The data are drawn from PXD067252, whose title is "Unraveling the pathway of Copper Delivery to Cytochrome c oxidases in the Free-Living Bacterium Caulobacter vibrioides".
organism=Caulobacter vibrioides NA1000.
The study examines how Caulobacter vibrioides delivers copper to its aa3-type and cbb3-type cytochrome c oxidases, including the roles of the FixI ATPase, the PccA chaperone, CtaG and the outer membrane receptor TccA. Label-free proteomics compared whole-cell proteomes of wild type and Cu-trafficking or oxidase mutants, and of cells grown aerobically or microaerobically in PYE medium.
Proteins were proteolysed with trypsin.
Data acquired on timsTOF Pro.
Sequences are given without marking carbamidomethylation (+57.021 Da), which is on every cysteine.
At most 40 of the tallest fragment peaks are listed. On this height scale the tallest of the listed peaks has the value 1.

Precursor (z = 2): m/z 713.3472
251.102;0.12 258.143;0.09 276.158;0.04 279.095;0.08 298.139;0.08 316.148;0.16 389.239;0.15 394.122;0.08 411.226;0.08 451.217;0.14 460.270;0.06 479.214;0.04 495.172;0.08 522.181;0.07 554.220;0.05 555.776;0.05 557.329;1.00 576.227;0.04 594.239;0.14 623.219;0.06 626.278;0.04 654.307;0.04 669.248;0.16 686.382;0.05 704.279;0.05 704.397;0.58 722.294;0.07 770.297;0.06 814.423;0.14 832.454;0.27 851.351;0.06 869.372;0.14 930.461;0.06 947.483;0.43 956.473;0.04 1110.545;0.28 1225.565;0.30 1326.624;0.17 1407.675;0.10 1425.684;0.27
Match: VTDYDQFPALEK
ID confidence: high
Theoretical neutral mass: 1424.6824 Da
Precursor mass error: -1.8 ppm
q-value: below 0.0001
Neutral mass: 1424.680 Da
Identified fragments: int. DY-CO 251.102 | y2-H2O 258.143 | y2 276.158 | int. DY 279.095 | b3-H2O 298.139 | b3 316.148 | y3 389.239 | int. DYD 394.122 | int. PALE 411.226 | a4 451.217 | y4 460.270 | b4 479.214 | int. TDYD 495.172 | int. DYDQ 522.181 | int. YDQF 554.220 | y9^2 555.776 | y5 557.329 | b5-H2O 576.227 | b5 594.239 | y6-H2O 686.382 | b6-H2O 704.279 | y6 704.397 | b6 722.294 | y7 832.454 | b7-H2O 851.351 | b7 869.372 | y8-NH3 930.461 | y8 947.483 | y9 1110.545 | y10 1225.565 | y11 1326.624 | parent 1425.684